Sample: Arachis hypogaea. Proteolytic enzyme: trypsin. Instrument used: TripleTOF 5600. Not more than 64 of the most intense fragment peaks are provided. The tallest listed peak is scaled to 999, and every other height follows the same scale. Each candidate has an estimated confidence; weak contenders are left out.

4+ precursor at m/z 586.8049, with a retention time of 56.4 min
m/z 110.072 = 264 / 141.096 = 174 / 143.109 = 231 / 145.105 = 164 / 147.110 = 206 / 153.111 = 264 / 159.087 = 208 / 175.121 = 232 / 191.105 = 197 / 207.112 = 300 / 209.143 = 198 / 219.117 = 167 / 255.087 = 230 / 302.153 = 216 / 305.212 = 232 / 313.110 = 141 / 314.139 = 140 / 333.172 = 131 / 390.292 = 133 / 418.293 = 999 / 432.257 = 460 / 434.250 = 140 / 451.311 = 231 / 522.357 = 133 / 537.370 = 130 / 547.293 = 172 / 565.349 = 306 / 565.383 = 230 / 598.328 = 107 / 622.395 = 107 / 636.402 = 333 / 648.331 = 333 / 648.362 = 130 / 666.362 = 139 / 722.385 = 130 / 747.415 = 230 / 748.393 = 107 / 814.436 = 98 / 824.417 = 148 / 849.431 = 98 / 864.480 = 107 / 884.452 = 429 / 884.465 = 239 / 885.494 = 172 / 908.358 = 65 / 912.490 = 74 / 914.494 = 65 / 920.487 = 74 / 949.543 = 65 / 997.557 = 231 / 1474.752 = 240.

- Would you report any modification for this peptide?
  Affirmative: an iTRAQ 8-plex tag on the N-terminus.

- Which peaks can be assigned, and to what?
  - b1, 418.293
- y4, 432.257
- y6, 648.331
- b3, 636.402
- imm H, 110.072
- y13, 1474.752
- y8, 884.465
- y1, 175.121
- y9, 997.557
- y7, 747.415
- y3-NH3, 302.153
- y5, 547.293
- a2, 537.370

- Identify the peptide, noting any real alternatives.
  [+304.2054]-IFASFNDTFIHVTDLSGR (prob. 99%)

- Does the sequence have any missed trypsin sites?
  None.

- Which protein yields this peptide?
  40S ribosomal protein S14 (Ahy_B03g062102, A0A444ZT52), residues 65 to 82; number of other genes with the same peptide: 1.